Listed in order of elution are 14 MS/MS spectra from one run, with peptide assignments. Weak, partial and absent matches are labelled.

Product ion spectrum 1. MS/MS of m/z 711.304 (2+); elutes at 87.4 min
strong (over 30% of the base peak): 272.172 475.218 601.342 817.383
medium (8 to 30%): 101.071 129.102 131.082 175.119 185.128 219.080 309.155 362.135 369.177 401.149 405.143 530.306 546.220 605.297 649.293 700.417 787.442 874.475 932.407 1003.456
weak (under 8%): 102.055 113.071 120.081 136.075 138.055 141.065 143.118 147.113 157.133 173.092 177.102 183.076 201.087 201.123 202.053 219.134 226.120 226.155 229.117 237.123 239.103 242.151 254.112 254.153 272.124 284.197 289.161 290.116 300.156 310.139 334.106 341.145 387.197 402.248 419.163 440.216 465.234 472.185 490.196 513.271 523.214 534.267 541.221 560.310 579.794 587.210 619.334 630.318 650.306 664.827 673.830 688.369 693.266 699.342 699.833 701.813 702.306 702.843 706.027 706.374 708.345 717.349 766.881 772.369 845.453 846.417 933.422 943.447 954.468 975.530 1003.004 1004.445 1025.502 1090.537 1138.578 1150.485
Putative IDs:
#1 EAAM[Oxidation]ADPAN[Deamidated]FDPR [very strong, 99%]
Share of listed intensity explained: 38% | Bond coverage: 10 of 12
Peaks accounted for: a1+ (102.06), imm F (120.08), a2+ (173.09), y1+ (175.12), b2-H2O+ (183.08), b2+ (201.09), b3-H2O+ (254.11), b3+ (272.12), y2+ (272.17), int AAM[Oxidation] (290.12), int M[Oxidation]AD (334.11), y3+ (387.20), b4-H2O+ (401.15), int AM[Oxidation]AD (405.14), b4+ (419.16), b5-H2O+ (472.19), b5+ (490.20), y4+ (534.27), b6-CH4SO+ (541.22), int PAN[Deamidated]FD (546.22), b6-H2O+ (587.21), y5+ (649.29), y7+ (817.38), y8+ (932.41), y9+ (1003.46), y10+ (1150.49)

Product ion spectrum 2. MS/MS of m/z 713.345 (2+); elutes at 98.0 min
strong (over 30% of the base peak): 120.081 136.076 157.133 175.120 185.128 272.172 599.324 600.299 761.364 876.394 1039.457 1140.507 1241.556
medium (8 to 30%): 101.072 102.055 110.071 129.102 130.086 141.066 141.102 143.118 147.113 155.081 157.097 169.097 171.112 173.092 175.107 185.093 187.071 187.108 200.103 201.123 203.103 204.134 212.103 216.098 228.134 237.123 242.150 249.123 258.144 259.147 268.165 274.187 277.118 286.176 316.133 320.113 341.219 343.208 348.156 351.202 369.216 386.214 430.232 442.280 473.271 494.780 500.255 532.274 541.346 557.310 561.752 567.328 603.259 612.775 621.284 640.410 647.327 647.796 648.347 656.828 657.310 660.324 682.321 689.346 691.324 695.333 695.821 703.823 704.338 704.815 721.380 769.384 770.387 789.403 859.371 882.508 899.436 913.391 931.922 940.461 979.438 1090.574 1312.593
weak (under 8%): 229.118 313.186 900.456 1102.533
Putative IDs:
#1 LATTYN[Deamidated]NFNNPR [strong, 90%]
Share of listed intensity explained: 47% | Bond coverage: 11 of 11
Peaks accounted for: imm F (120.08), imm Y (136.08), int AT-H2O (155.08), a2+ (157.13), int AT (173.09), int TT-CO (175.11), y1+ (175.12), int TT-H2O (185.09), b2+ (185.13), int TT (203.10), int NP (212.10), b3-H2O+ (268.17), y2+ (272.17), b3+ (286.18), b4-H2O+ (369.22), y3+ (386.21), y4+ (500.26), b5-H2O+ (532.27), y9-H2O++ (561.75), y10++ (621.28), y5+ (647.33), y11-H2O++ (647.80), prec-H2O++ (704.34), y6+ (761.36), y7-NH3+ (859.37), y7+ (876.39), y8+ (1039.46), y9+ (1140.51), y10+ (1241.56), y11+ (1312.59)

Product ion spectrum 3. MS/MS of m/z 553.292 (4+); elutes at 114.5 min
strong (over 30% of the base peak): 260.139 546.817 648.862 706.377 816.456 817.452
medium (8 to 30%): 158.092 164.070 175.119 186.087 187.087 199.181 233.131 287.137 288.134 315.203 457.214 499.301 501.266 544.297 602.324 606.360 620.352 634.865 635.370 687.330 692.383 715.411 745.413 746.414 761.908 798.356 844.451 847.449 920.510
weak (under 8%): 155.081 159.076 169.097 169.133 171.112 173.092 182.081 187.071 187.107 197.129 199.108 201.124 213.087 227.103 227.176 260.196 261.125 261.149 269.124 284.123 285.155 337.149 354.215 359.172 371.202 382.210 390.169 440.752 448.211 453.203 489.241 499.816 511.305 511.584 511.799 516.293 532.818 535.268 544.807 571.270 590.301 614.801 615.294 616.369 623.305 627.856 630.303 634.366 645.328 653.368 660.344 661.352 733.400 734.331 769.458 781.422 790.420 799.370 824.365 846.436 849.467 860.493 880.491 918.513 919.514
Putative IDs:
#1 RVDLQRPGVAFGPEGEGEPAK at M+1 [strong, 90%]
Share of listed intensity explained: 28% | Bond coverage: 8 of 20
Peaks accounted for: y2-NH3+ (201.12), int GPE (284.12), y3+ (315.20), b3+ (371.20), y9-H2O++ (448.21), y9++ (457.21), y5+ (501.27), b10++ (546.82), b11++ (620.35), y6+ (630.30), b12++ (648.86), y7+ (687.33), b14++ (761.91), b15++ (790.42), y8-H2O+ (798.36)

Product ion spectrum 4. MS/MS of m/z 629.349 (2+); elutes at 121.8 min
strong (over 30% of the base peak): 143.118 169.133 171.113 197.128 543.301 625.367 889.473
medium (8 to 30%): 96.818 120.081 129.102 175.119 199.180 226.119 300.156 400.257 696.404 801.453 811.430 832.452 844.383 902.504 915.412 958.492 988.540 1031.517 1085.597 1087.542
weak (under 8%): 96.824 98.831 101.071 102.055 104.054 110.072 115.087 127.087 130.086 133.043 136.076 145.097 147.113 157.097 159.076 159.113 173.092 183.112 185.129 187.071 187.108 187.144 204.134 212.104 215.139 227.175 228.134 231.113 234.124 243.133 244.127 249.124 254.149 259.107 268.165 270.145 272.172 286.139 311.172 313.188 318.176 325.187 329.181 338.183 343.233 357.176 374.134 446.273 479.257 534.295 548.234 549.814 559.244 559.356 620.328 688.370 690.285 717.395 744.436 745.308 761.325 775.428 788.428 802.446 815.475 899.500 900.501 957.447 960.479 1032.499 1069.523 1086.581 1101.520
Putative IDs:
#1 VADAVIEQLNGK at M+1 [strong, 90%]
Share of listed intensity explained: 18% | Bond coverage: 7 of 11
Peaks accounted for: imm Q (101.07), imm E (102.06), y1-H2O+ (129.10), y1-NH3+ (130.09), a2+ (143.12), y1+ (147.11), b2+ (171.11), y2-NH3+ (187.11), y2+ (204.13), b3+ (286.14), y3+ (318.18), a4+ (329.18), b4+ (357.18), prec-NH3++ (620.33), y7+ (801.45), y10+ (1086.58)
Probable second peptide in the scan: TAPVGGSELASLR (2+), giving b2+ (173.09), y1+ (175.12), b3+ (270.15), y4+ (446.27), y5+ (559.36), y7+ (775.43), y8+ (832.45), y9+ (889.47), y10+ (988.54), y11+ (1085.60)

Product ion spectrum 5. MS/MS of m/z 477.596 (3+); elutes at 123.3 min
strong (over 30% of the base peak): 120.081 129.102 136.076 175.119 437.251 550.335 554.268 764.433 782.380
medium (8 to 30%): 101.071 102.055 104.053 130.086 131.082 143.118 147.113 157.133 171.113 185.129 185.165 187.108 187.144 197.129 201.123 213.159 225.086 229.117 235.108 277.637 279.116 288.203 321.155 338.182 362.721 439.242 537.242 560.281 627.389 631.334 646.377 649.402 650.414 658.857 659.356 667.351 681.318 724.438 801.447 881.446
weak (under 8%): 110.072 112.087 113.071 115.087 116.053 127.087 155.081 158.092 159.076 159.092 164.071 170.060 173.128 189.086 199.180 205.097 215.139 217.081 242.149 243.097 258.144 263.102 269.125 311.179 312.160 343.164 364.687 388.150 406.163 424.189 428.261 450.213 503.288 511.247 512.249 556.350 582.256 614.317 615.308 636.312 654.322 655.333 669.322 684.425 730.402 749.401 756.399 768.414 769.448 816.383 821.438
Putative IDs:
#1 [Carbamidomethyl]-RPQDLDVIVYR [moderate, 70%]
Peaks accounted for: imm Q (101.07), imm R-NH3 (112.09), imm Y (136.08), y1-NH3+ (158.09), y1+ (175.12), int VI-CO (185.17), int DL-CO (201.12), int VI (213.16), int DL (229.12), b4-NH3++ (269.13), b4++ (277.64), b2+ (311.18), y2-NH3+ (321.16), y2+ (338.18), y3+ (437.25), b3+ (439.24), b4-NH3+ (537.24), y4+ (550.34), b4+ (554.27), y5+ (649.40), b5+ (667.35), y6+ (764.43), b6+ (782.38), b7+ (881.45)

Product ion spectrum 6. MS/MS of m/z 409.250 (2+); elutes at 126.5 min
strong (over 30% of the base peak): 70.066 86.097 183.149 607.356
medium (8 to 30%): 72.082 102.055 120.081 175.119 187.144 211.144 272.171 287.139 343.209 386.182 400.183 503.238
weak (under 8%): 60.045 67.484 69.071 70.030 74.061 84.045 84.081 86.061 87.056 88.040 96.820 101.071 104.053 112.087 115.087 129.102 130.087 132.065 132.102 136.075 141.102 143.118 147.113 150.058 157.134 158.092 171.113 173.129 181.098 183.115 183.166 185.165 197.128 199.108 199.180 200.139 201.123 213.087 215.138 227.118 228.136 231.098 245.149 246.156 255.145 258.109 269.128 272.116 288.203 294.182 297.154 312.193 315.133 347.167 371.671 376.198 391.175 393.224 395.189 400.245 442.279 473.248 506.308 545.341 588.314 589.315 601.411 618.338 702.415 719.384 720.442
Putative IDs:
#1 PITLFAR [very strong, 99%]
Share of listed intensity explained: 58% | Bond coverage: 6 of 6 | Termini: one end was not made by the enzyme
Peaks accounted for: imm P (70.07), imm T (74.06), imm L/I (86.10), imm R-NH3 (112.09), imm F (120.08), y1-NH3+ (158.09), y1+ (175.12), a2+ (183.15), int IT-CO (187.14), int IT-H2O (197.13), b2+ (211.14), int IT (215.14), y2+ (246.16), b3-H2O+ (294.18), b3+ (312.19), y3-NH3+ (376.20), y3+ (393.22), prec-H2O++ (400.25), y4+ (506.31), y5+ (607.36), y6+ (720.44)

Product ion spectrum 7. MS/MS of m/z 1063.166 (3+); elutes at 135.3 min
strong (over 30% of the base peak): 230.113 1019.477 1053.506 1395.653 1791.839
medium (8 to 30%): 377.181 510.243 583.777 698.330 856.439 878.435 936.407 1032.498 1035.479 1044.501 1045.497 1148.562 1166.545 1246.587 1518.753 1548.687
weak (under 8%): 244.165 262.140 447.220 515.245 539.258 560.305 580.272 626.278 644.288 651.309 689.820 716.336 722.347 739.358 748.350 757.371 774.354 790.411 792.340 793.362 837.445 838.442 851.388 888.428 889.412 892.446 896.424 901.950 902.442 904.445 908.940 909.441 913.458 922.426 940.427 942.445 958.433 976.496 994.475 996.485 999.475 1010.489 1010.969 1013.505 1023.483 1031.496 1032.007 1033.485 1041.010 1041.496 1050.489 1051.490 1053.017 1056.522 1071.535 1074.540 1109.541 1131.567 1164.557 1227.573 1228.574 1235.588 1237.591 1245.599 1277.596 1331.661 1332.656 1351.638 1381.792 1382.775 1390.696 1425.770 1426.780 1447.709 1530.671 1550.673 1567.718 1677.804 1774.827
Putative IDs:
#1 GASLEAEWNQTLATYRTQ[Deamidated]FPAEAAEFER [weak, 55%]
#2 GASLEAEWNQ[Deamidated]TLATYRTQFPAEAAEFER [very weak, 10%]
#3 GASLEAEWN[Deamidated]QTLATYRTQFPAEAAEFER [very weak, 10%]
#4 GASLEAEWNQTLATYRTQFPAEAAEFER at M+1 [very weak, 10%]
The 1 Da shift has two readings: isotope or deamidation.
Peaks accounted for under the best match: y9++ (510.24), y4+ (580.27), y10++ (583.78), y5+ (651.31), y12-H2O++ (689.82), y6+ (722.35), y7+ (851.39), y8+ (922.43), b9+ (958.43), y9+ (1019.48), y10+ (1166.55), b16-NH3+ (1774.83)

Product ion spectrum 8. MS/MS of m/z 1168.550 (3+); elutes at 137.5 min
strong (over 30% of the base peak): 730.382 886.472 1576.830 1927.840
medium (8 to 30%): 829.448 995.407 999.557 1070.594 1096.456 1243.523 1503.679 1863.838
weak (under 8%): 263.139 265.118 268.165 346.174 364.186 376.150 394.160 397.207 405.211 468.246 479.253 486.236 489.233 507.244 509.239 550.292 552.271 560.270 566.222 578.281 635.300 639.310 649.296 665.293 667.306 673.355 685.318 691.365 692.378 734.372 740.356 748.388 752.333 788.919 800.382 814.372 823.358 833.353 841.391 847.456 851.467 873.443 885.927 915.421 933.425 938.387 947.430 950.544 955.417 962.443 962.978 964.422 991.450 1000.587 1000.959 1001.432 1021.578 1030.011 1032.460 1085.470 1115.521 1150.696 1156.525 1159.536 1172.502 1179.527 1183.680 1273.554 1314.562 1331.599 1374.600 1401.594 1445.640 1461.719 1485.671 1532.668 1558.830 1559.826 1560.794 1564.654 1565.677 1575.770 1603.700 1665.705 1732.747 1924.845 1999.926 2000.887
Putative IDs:
#1 MAAC[Carbamidomethyl]LRDMEIILRYVTYSAFTGDASVM[Oxidation]EDR at M+3 [strong, 90%]
Share of listed intensity explained: 26% | Bond coverage: 12 of 29
Peaks accounted for: int YVT-H2O (346.17), int YVT (364.19), y4+ (566.22), y5+ (665.29), y7+ (823.36), y15++ (833.35), y8+ (938.39), y17-H2O++ (955.42), y17++ (964.42), y9+ (995.41), y10-CH4SO+ (1032.46), y10+ (1096.46), y11-CH4SO+ (1179.53), y11+ (1243.52), y12+ (1314.56), y13+ (1401.59), y14+ (1564.65), y15+ (1665.71), y17-CH4SO+ (1863.84), y17+ (1927.84)

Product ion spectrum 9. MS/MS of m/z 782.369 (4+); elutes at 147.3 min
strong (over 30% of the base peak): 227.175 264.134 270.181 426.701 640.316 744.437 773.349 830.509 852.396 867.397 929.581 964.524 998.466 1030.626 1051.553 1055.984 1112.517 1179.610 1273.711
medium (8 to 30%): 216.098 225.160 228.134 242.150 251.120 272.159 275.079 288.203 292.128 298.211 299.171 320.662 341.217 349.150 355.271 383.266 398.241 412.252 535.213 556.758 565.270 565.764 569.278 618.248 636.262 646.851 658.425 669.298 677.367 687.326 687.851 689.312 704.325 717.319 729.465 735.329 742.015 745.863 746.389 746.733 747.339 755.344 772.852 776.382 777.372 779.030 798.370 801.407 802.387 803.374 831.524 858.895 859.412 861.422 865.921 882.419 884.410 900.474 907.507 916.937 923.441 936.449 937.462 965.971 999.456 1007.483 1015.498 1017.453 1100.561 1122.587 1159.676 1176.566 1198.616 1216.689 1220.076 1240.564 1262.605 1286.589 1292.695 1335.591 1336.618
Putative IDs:
#1 LIANNC[Carbamidomethyl]SQIDYVQDLHGAPYPDAGHAER at M+2 [strong, 90%]
Share of listed intensity explained: 31% | Bond coverage: 19 of 27
Peaks accounted for: b2+ (227.18), b3+ (298.21), int IAN (299.17), y6++ (320.66), b4+ (412.25), y8++ (426.70), y10++ (556.76), y5+ (569.28), y6+ (640.32), b6-NH3+ (669.30), y13++ (689.31), y19+++ (704.33), y20+++ (742.02), y14++ (745.86), y7+ (755.34), b7+ (773.35), prec-H2O++++ (777.37), y15++ (803.37), y8+ (852.40), y16-NH3++ (858.90), y16++ (867.40), y17++ (916.94), y18++ (998.47), y19++ (1055.98), y10+ (1112.52), y21++ (1176.57), y22++ (1220.08), y12+ (1240.56)

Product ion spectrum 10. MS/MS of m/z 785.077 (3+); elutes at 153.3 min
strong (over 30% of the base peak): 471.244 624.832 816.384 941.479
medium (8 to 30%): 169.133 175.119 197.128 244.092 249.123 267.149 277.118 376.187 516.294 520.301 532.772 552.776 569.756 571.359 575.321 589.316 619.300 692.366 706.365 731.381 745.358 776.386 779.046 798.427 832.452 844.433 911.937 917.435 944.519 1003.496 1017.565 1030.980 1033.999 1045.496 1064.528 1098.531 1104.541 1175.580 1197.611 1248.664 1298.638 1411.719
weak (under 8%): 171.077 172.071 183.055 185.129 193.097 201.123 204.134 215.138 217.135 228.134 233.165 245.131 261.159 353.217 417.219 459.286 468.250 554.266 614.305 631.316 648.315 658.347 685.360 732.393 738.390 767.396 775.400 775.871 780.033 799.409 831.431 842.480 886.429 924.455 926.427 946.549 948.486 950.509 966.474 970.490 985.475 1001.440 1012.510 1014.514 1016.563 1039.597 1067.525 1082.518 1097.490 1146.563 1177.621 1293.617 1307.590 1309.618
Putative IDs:
#1 KAGLEHGLEELAYPVNDVAGNR at M+1 [strong, 90%]
Share of listed intensity explained: 44% | Bond coverage: 11 of 21
Peaks accounted for: int PV-CO (169.13), int GN (172.07), y1+ (175.12), int LA (185.13), int PV (197.13), int VAG (228.13), b4-NH3+ (353.22), y4+ (417.22), b9++ (468.25), y9++ (471.24), y5+ (516.29), b10++ (532.77), y10++ (552.78), b11++ (589.32), b12++ (624.83), y6+ (631.32), b13++ (706.37), y7+ (745.36), y8+ (844.43), y9-NH3+ (924.46), y9+ (941.48), b10+ (1064.53), y10+ (1104.54), y11+ (1175.58), b11+ (1177.62), b12+ (1248.66), b13+ (1411.72)

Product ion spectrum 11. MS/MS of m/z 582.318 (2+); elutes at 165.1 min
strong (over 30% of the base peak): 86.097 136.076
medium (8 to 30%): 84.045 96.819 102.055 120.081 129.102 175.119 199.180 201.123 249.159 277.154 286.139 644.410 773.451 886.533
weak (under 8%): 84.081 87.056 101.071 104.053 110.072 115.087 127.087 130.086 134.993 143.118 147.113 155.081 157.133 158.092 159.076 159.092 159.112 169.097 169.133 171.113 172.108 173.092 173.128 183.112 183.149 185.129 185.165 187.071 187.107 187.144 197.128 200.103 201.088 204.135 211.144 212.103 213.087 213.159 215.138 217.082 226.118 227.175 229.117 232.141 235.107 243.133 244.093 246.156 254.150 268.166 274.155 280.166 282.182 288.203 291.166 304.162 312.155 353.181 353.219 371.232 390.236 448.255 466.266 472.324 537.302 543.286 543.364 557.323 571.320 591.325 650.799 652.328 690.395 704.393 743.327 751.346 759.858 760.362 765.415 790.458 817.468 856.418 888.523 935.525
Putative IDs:
#1 LDGLLN[Deamidated]FVSGK [very strong, 98%]
Share of listed intensity explained: 32% | Bond coverage: 9 of 10
Peaks accounted for: imm K-NH3 (84.08), imm L/I (86.10), imm F (120.08), y1-H2O+ (129.10), y1-NH3+ (130.09), y1+ (147.11), y2-NH3+ (187.11), a2+ (201.12), y2+ (204.14), b2+ (229.12), b3+ (286.14), y3+ (291.17), y4+ (390.24), y5+ (537.30), y6+ (652.33), y7+ (765.42), y9+ (935.53)

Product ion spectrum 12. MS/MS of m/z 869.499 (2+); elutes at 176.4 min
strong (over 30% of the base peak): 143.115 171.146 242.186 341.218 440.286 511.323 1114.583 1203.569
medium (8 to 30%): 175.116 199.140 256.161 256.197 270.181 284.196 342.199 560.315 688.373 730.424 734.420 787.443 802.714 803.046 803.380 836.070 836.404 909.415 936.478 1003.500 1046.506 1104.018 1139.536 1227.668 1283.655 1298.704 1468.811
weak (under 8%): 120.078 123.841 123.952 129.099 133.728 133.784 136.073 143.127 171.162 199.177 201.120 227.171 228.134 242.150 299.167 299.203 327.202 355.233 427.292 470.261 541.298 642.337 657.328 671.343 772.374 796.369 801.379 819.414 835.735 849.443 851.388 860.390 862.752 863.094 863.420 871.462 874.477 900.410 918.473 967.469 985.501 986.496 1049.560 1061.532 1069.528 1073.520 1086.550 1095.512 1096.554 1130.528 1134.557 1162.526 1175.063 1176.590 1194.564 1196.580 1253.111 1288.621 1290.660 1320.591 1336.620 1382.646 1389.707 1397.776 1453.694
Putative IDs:
#1 [Carbamidomethyl]-IVAVALPATDGLQLGSR [moderate, 75%]
Peaks accounted for: int AVA (242.15), a2+ (242.19), b2+ (270.18), int VAL (284.20), b3+ (341.22), int LQL (355.23), b4+ (440.29), b5+ (511.32), y5+ (560.32), y7+ (730.42), y11+ (1114.58), y12+ (1227.67), y13+ (1298.70), y14+ (1397.78), y15+ (1468.81)

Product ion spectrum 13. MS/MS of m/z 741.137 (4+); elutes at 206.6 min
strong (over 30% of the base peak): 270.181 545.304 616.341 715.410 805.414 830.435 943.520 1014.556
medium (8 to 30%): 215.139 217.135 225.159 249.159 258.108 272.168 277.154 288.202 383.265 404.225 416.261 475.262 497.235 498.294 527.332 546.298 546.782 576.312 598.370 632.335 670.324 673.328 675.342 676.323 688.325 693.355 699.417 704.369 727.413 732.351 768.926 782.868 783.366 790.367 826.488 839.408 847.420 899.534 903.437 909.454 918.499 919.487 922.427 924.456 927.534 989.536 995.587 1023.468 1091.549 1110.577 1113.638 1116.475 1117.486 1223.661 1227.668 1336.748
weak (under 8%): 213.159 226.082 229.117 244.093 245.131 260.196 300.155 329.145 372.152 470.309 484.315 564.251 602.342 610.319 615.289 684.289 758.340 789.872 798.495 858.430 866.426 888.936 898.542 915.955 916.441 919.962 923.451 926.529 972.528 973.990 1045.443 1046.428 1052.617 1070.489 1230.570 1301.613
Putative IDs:
#1 GLVLTPHLGASTEEAQENVAIDVAEQIR at M+1 [strong, 90%]
Share of listed intensity explained: 37% | Bond coverage: 13 of 27
Peaks accounted for: b3+ (270.18), y2+ (288.20), int AID (300.16), int EAQ (329.15), int QEN (372.15), b4+ (383.27), y3+ (416.26), b5+ (484.32), y4+ (545.30), y5+ (616.34), y6+ (715.41), y7+ (830.44), b17-H2O++ (858.43), b18++ (924.46), y8+ (943.52), b19++ (973.99), y9+ (1014.56), y11+ (1227.67)

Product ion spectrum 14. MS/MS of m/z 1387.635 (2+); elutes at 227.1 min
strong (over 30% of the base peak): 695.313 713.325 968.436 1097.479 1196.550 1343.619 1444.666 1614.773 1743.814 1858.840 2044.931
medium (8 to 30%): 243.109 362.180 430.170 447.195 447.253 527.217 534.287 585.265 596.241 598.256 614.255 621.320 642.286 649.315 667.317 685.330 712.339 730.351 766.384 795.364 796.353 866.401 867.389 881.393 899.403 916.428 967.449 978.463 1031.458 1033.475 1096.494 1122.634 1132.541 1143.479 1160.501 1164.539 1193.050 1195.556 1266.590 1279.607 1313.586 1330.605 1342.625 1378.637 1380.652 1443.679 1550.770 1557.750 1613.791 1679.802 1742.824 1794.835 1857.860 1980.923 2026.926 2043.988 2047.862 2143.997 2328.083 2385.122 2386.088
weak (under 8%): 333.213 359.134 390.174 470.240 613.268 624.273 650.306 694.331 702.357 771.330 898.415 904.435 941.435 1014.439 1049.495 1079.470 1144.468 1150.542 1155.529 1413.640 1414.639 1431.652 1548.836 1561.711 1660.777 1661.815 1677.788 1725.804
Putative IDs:
#1 AGNFGPSVWDEGLTFVETAM[Oxidation]S[Formyl]SGGSVK [strong, 90%]
Share of listed intensity explained: 69% | Bond coverage: 20 of 26
Peaks accounted for: b3+ (243.11), y3+ (333.21), a4+ (362.18), b4+ (390.17), b5-NH3+ (430.17), b5+ (447.20), y5+ (447.25), int PSVW (470.24), y6+ (534.29), int PSVWD (585.27), b7-H2O+ (613.27), b7-NH3+ (614.26), y7+ (649.32), a8+ (702.36), b8-H2O+ (712.34), b8-NH3+ (713.33), b8+ (730.35), y8+ (796.35), y9+ (867.39), b9-H2O+ (898.42), b9-NH3+ (899.40), y10-CH4SO+ (904.44), b9+ (916.43), y10+ (968.44), b10-NH3+ (1014.44), b10+ (1031.46), y11-CH4SO+ (1033.48), y11-H2O+ (1079.47), y11+ (1097.48), y22-CH4SO++ (1132.54), b11-NH3+ (1143.48), y22-H2O++ (1155.53), b11+ (1160.50), y22++ (1164.54), y23++ (1193.05), y12+ (1196.55), y24++ (1266.59), b13-NH3+ (1313.59), b13+ (1330.61), y13+ (1343.62), prec-H2O++ (1378.64), b14-H2O+ (1413.64), b14-NH3+ (1414.64), b14+ (1431.65), y14+ (1444.67), y16-CH4SO+ (1550.77), y15+ (1557.75), b15-NH3+ (1561.71), y16+ (1614.77), b16-NH3+ (1660.78), b16+ (1677.79), y17-H2O+ (1725.80), y17+ (1743.81), y18-CH4SO+ (1794.84), y18+ (1858.84), y19-CH4SO+ (1980.92), y19-H2O+ (2026.93), y19+ (2044.93), y20+ (2144.00), y22+ (2328.08), y23+ (2385.12)

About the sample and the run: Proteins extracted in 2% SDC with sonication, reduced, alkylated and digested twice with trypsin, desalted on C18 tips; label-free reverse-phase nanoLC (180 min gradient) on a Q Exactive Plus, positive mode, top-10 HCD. The sample: organism: Synechococcus; treatment: uninfected. Protease: trypsin. Fragmentation type: HCD.